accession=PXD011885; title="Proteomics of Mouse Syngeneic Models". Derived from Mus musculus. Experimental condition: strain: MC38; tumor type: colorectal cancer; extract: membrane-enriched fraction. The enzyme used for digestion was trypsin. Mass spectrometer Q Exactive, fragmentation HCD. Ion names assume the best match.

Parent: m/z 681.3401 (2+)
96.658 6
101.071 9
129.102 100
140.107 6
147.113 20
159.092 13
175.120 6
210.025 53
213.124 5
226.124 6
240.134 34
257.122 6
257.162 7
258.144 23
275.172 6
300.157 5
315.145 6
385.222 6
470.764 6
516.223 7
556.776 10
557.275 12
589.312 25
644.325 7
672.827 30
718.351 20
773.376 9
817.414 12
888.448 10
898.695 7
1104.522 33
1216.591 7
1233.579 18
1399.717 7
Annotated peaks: 147.113 is y1; 275.172 is y2; 589.312 is y4; 718.351 is y5; 817.414 is y6; 888.448 is y7; 1104.522 is y9; 1233.579 is y10; 258.144 is b2; 644.325 is b6; 773.376 is b7; 129.102 is y1-H2O; 257.162 is y2-H2O; 385.222 is y3-H2O; 240.134 is b2-H2O; 672.827 is parent-NH3 2+; 257.122 is int(QQ); 300.157 is int(EAV); 315.145 is int(WQ); 101.071 is imm(Q); 159.092 is imm(W)
Leading candidate: KESEAVEWQQK [0.99]
Mods: none
Elemental formula: C59H92N16O21
Matched intensity: 74%
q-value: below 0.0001
From protein: Moesin (Msn, P26041)
Residues the ladder does not order: S3-E4, W8-Q9